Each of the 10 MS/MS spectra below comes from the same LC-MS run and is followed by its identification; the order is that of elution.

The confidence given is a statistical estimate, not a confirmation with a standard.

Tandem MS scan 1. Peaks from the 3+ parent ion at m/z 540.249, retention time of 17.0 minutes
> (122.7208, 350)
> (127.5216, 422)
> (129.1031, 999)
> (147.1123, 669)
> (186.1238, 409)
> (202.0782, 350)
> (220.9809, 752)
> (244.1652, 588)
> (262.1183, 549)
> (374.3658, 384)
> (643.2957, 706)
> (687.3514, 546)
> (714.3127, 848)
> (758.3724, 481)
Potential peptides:
1. GGGKPDMAM(+15.99)AGGSNQPK: 85%
2. GGGKPDM(+15.99)AMAGGSNQPK: 5%
The site of the modification is ambiguous.
PTMs: oxidation on M9
Backbone bonds with an ion: 6 of 16
From protein: Alanine--tRNA ligase (alaS, Q04JW5)
Residues the ladder does not order: G1-M7, G11-Q15
Peak identities (best match): y1-H2O+ = 129.1031, y1+ = 147.1123, internal GK = 186.1238, y2+ = 244.1652, b7+ = 643.2957, y7+ = 687.3514, b8+ = 714.3127, y8+ = 758.3724

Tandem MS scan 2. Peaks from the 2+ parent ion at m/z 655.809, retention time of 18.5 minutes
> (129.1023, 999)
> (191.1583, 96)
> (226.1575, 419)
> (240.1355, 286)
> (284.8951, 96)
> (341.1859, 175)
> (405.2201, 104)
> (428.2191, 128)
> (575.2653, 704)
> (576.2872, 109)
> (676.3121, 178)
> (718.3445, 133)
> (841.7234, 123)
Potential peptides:
1. KEFTETPKDSE: 90%
PTMs: none
Backbone bonds with an ion: 3 of 10
From protein: Polyribonucleotide nucleotidyltransferase (pnp, Q04LT4)
Residues the ladder does not order: K1-F3, T4-E5, P7-E11
Peak identities: b2-H2O+ = 240.1355, b3+ = 405.2201, y5+ = 575.2653, y6+ = 676.3121, b6-H2O+ = 718.3445

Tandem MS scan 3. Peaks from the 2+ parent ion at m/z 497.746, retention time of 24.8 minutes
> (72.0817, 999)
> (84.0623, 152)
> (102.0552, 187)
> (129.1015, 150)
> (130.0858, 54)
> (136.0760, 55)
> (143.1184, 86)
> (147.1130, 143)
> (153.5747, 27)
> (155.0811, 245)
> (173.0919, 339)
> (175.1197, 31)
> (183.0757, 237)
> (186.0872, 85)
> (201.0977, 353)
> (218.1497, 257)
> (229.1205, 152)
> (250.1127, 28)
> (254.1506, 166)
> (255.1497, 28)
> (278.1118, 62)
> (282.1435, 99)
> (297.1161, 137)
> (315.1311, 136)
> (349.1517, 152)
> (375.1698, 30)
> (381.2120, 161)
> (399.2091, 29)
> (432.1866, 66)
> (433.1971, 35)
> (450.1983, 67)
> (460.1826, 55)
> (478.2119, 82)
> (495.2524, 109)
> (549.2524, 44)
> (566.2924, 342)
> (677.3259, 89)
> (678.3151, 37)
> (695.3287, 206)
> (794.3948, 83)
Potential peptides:
1. EAVEANYAK: 99%
PTMs: none
Backbone bonds with an ion: 7 of 8
From protein: dTDP-glucose 4,6-dehydratase (cps2N, Q04MA3)
Residues the ladder does not order: E1-A2
Peak identities: immonium V = 72.0817, a1+ = 102.0552, y1-H2O+ = 129.1015, y1-NH3+ = 130.0858, immonium Y = 136.0760, y1+ = 147.1130, a2+ = 173.0919, b2-H2O+ = 183.0757, internal AN = 186.0872, y2+ = 218.1497, internal NY = 278.1118, b3-H2O+ = 282.1435, internal EAN-H2O = 297.1161, internal EAN = 315.1311, internal ANY = 349.1517, y3+ = 381.2120, y4+ = 495.2524, y5+ = 566.2924, y6-H2O+ = 677.3259, y6-NH3+ = 678.3151, y6+ = 695.3287, y7+ = 794.3948

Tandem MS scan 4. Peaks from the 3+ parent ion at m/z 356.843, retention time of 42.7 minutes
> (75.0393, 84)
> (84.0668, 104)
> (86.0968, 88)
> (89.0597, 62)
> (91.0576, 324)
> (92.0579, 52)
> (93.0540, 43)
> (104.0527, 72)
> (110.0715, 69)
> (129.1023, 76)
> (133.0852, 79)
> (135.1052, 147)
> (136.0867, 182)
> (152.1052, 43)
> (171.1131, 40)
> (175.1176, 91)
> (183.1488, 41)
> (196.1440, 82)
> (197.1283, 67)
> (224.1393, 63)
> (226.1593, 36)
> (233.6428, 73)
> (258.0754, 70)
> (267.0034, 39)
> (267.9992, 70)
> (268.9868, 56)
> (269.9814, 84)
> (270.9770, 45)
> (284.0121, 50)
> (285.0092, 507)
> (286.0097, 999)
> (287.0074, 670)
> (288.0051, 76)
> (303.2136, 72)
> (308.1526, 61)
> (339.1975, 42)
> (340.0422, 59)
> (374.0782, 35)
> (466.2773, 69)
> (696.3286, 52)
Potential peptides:
1. QLMDDYKR: 90%
PTMs: none
Backbone bonds with an ion: 4 of 7
From protein: UTP--glucose-1-phosphate uridylyltransferase (galU, A0A0H2ZMV4)
Residues the ladder does not order: Q1-M3
Peak identities: immonium L/I = 86.0968, immonium M = 104.0527, y1+ = 175.1176, b2-H2O+ = 224.1393, y3++ = 233.6428, y2+ = 303.2136, y3+ = 466.2773, y5+ = 696.3286

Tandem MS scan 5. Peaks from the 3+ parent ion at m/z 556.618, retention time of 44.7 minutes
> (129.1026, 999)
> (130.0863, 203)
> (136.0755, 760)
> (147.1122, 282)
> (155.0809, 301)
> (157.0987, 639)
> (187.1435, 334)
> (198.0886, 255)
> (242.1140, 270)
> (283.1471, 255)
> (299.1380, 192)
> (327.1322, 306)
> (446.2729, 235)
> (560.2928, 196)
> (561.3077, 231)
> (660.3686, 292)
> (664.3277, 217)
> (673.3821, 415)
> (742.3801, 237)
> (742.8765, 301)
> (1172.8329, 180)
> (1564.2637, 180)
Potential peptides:
1. SPGVYFNDKVDKNGK: 99%
PTMs: none
Backbone bonds with an ion: 7 of 14
From protein: DNA-directed RNA polymerase subunit beta (rpoB, Q04IK6)
Residues the ladder does not order: S1-P2, Y5-K9, K12-G14
Peak identities: y1-H2O+ = 129.1026, y1-NH3+ = 130.0863, immonium Y = 136.0755, y1+ = 147.1122, internal PG = 155.0809, a2+ = 157.0987, b3+ = 242.1140, y4+ = 446.2729, y5+ = 561.3077, y6+ = 660.3686, y11++ = 664.3277, y13++ = 742.3801, y13++ isotope = 742.8765

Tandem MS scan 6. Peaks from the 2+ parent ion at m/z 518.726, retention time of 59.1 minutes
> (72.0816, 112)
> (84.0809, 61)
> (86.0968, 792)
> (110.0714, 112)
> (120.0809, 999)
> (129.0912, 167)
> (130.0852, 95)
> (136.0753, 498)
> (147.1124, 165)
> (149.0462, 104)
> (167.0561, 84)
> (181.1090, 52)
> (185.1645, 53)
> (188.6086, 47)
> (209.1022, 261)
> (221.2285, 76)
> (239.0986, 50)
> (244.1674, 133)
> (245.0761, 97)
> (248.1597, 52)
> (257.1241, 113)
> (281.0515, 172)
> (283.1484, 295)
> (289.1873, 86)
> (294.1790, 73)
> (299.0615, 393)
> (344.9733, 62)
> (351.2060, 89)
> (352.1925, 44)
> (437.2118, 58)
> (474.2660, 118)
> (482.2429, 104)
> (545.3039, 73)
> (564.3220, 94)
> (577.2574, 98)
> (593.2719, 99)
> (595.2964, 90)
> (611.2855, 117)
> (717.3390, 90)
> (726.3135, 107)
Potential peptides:
1. FYDEMGFK: 99%
PTMs: none
Backbone bonds with an ion: 6 of 7
From protein: DNA polymerase I (polA, P59199)
Residues the ladder does not order: F1-Y2
Peak identities: immonium K-NH3 = 84.0809, immonium F = 120.0809, y1-NH3+ = 130.0852, immonium Y = 136.0753, y1+ = 147.1124, internal DE = 245.0761, a2+ = 283.1484, y2+ = 294.1790, y3+ = 351.2060, y4+ = 482.2429, y5-H2O+ = 593.2719, y5+ = 611.2855, y6+ = 726.3135

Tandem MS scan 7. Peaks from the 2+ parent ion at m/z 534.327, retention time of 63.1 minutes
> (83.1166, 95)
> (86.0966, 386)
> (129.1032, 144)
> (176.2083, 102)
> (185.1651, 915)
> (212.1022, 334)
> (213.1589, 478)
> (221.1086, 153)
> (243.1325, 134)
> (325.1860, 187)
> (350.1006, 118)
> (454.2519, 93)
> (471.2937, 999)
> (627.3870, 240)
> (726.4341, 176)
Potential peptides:
1. VLEVGVPNIK: 90%
PTMs: none
Backbone bonds with an ion: 3 of 9
From protein: tRNA (guanine-N(7)-)-methyltransferase (trmB, Q04LW5)
Residues the ladder does not order: V1-L2, E3-V4, G5-V6, P7-K10
Peak identities: immonium L/I = 86.0966, y1-H2O+ = 129.1032, a2+ = 185.1651, internal PN = 212.1022, b2+ = 213.1589, internal LE = 243.1325, internal PNI = 325.1860, y4+ = 471.2937, y6+ = 627.3870

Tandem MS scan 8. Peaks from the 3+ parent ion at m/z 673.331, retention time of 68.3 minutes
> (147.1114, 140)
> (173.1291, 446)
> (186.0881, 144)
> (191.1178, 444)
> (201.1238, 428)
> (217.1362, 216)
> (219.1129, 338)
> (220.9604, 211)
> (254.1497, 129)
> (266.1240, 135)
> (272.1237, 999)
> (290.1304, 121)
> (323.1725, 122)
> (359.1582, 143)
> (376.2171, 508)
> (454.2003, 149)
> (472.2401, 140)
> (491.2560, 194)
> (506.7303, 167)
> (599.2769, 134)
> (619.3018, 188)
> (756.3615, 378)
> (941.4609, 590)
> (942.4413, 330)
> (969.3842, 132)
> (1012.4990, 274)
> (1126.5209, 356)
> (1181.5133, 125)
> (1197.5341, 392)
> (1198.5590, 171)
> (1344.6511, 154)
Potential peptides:
1. GTMLSIAFANAGQHQDTGAK: 90%
PTMs: none
Backbone bonds with an ion: 9 of 19
From protein: FeS assembly protein SufB (sufB, A0A0H2ZM29)
Residues the ladder does not order: G1-A7, G12-Q13, Q15-D16, T17-A19
Peak identities: y1+ = 147.1114, y2-NH3+ = 201.1238, y4+ = 376.2171, y12++ = 599.2769, y6+ = 619.3018, y7+ = 756.3615, y9+ = 941.4609, y10+ = 1012.4990, y11+ = 1126.5209, y13+ = 1344.6511

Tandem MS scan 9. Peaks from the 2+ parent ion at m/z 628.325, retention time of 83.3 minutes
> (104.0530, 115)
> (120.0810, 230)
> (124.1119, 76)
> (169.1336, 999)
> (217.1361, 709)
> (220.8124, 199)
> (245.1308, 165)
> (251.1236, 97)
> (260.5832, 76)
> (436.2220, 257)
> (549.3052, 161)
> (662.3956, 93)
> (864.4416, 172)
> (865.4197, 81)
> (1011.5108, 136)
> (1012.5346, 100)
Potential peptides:
1. LMFSDILGTMK: 99%
PTMs: none
Backbone bonds with an ion: 5 of 10
From protein: Glutamine synthetase (glnA, A0A0H2ZNI4)
Residues the ladder does not order: L1-M2, S4-D5, G8-K11
Peak identities: immonium M = 104.0530, immonium F = 120.0810, a2+ = 217.1361, b2+ = 245.1308, y4+ = 436.2220, y5+ = 549.3052, y6+ = 662.3956, y8+ = 864.4416, y9+ = 1011.5108

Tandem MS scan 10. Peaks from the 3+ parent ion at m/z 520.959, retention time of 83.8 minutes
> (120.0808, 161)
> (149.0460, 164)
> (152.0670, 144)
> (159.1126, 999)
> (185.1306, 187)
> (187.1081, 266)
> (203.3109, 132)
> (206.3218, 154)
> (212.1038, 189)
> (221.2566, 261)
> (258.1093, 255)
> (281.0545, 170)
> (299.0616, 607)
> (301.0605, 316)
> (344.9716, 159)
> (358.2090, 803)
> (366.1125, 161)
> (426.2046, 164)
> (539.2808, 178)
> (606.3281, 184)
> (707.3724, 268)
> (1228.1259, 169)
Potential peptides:
1. SVADAIAILTFTPNK: 90%
PTMs: none
Backbone bonds with an ion: 4 of 14
From protein: Large ribosomal subunit protein uL22 (rplV, Q04MN1)
Residues the ladder does not order: S1-V2, A3-L9, F11-T12, P13-K15
Peak identities: immonium F = 120.0808, a2+ = 159.1126, b2+ = 187.1081, internal PN = 212.1038, internal ADA = 258.1093, y3+ = 358.2090, b5-H2O+ = 426.2046, b6-H2O+ = 539.2808, y5+ = 606.3281, y6+ = 707.3724

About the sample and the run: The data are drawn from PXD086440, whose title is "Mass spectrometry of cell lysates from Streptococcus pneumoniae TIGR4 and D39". Species listed for the study: Streptococcus pneumoniae TIGR4 and Streptococcus pneumoniae D39. Sample conditions: strain: D39; genotype: wild type; material: cell lysate; extract: size-exclusion fractions 4-5, >10 kDa, SDS-PAGE band. Digestion: trypsin. For these measurements the instrument was Q Exactive HF.